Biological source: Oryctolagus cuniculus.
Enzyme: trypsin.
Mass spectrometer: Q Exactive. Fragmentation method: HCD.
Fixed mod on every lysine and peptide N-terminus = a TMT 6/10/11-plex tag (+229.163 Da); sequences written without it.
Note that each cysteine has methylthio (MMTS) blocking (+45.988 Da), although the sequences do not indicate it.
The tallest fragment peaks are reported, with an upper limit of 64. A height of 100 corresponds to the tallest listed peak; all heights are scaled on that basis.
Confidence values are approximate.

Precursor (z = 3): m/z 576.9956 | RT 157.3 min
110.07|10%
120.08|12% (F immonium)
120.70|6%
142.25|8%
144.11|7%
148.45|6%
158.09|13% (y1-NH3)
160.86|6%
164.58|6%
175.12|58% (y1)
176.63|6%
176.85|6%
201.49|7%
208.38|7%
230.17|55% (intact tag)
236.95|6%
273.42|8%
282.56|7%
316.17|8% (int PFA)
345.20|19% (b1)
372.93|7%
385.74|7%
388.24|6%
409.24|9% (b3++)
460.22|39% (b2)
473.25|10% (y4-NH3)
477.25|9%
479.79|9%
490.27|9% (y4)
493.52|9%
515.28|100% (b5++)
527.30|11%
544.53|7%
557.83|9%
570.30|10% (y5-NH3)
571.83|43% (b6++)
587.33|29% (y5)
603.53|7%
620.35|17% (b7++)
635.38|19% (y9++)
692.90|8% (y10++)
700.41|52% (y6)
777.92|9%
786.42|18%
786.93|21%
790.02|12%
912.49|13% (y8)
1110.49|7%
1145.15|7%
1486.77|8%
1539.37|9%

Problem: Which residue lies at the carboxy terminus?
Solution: R, arginine.

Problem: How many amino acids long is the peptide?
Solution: 11 residues in total.

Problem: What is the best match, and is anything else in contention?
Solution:
1) DDKPDLPPFAR: 0.99

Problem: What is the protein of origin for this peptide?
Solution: Albumin (ALB, P49065), residues 131 to 141.

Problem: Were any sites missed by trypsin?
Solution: The peptide contains none.